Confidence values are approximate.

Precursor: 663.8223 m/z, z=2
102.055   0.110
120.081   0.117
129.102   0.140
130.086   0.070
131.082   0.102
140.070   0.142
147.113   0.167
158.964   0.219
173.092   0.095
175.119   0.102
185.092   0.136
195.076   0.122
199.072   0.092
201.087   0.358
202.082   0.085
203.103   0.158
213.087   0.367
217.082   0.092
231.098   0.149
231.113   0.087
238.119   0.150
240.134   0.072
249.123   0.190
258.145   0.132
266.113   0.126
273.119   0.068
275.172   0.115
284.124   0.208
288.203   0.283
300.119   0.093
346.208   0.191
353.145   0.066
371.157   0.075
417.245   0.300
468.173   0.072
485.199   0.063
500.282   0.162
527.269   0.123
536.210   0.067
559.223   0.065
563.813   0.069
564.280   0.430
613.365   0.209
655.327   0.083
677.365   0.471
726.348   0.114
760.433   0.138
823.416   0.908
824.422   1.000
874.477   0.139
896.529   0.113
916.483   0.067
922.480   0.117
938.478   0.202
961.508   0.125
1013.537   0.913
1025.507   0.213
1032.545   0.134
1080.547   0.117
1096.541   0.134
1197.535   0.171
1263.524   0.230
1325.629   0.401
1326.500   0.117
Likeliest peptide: ETASNFIM(ox)AAQK - 99%
Modified residues: oxidation on M8; Formula: C56H91N15O20S; Monoisotopic mass: 1325.6286 Da; Mass error: +1.1 ppm; From protein: DNA repair and recombination protein RadA (radA2, A0A060HHA7)
Marked peaks: 677.365 (y6) | 564.280 (y5) | 213.087 (b2-H2O) | 417.245 (y4) | 1025.507 (y9) | 613.365 (y6-CH4SO) | 284.124 (b3-H2O) | 938.478 (y8) | 346.208 (y3) | 147.113 (y1) | 500.282 (y5-CH4SO) | 203.103 (a2) | 231.098 (b2) | 129.102 (y1-H2O) | 874.477 (y8-CH4SO) | 760.433 (y7-CH4SO) | 1032.545 (y10-CH4SO) | 1096.541 (y10) | 258.145 (y2-NH3) | 961.508 (y9-CH4SO) | 120.081 (F immonium) | 275.172 (y2) | 102.055 (a1) | 371.157 (b4-H2O) | 130.086 (y1-NH3) | 273.119 (internal ASN) | 485.199 (b5-H2O)

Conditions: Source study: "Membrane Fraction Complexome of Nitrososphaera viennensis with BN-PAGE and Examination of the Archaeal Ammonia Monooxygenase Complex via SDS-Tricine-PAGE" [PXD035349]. Organism: Nitrososphaera viennensis EN76. The study characterises the membrane protein complexes of the ammonia-oxidizing archaeon Nitrososphaera viennensis to determine the subunit composition of the ammonia monooxygenase (AMO) complex. Membrane proteins from bioreactor-grown cells were separated by blue native PAGE, and gel bands were analysed by proteomics. The main AMO band was further resolved by SDS-Tricine-PAGE, and an AmoC band was digested with trypsin, chymotrypsin or GluC to distinguish AmoC homologs. Sample conditions: strain: EN76; material: membrane fraction; medium: freshwater medium with ammonium chloride and pyruvate; setting: continuous bioreactor culture; extract: n-dodecyl-beta-D-maltoside solubilised membrane proteins, gel bands. The proteins underwent trypsin digestion. Instrument | Q Exactive HF. Note that fragments of known charge are reported as if singly charged.